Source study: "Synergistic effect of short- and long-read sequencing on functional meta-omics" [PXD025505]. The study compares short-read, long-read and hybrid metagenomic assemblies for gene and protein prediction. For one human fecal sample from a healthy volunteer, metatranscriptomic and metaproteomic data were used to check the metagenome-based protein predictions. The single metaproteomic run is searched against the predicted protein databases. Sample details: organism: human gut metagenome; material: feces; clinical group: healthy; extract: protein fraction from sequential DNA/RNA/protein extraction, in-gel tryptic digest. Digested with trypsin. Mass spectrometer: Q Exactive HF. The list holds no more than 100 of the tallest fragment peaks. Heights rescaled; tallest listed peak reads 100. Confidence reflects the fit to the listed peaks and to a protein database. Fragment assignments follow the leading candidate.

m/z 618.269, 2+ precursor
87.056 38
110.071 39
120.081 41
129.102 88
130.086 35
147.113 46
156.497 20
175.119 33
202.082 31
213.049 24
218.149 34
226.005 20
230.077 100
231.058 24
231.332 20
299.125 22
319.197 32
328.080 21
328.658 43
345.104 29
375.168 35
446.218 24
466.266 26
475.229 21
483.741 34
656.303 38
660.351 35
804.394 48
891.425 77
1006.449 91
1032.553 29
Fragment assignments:
147.113 → y1 +K
218.149 → y2 +A
319.197 → y3 +T
466.266 → y4 +F
660.351 → y6 +GH
804.394 → y8 +GS
891.425 → y9 +S
446.218 → y9^2
1006.449 → y10 +D
230.077 → b2 +ND
345.104 → b3 +D
129.102 → y1-18
130.086 → y1-17
213.049 → b2-17
328.080 → b3-17
87.056 → a1
202.082 → a2
110.071 → H immonium
120.081 → F immonium
Proposed peptide: NDDSGSGHFTAK 0.99
PTMs: none; Molecular formula: C50H74N16O21; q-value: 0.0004; Observed mass: 1234.523 Da; Residues the ladder does not order: N1-D2, G5-S6, G7-H8